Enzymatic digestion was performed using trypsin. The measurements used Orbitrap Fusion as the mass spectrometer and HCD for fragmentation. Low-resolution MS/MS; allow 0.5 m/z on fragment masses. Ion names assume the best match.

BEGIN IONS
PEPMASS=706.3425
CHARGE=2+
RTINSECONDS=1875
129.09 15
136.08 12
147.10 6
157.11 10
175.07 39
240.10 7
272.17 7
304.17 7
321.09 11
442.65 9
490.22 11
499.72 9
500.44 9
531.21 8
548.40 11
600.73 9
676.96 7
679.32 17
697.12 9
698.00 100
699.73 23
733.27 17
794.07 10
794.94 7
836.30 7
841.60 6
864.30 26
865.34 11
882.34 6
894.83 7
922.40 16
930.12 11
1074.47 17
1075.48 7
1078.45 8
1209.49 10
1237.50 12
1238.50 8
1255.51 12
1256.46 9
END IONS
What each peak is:
ion	m/z
y1+	175.07
y4+	548.40
y5+	679.32
y7+	865.34
y8+	922.40
y11+	1255.51
b4+	490.22
b7+	733.27
b8+	864.30
b10+	1074.47
b11+	1237.50
y1-H2O+	157.11
y2-NH3+	321.09
y4-NH3+	531.21
a1+	129.09
a8+	836.30
a11+	1209.49
precursor-H2O++	697.12
imm Y	136.08
b10+ iso1	1075.48
y11+ iso1	1256.46
Potential peptides:
  RGFEGGQ[Deamidated]MPLYR	secure, 98%
Formula: C62H94N18O18S; Calculated mass: 1410.6714 Da; Precursor error: -0.7 ppm; Matched intensity: 53%; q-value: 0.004; Residues the ladder does not order: G2-E4, G6-Q7, P9-L10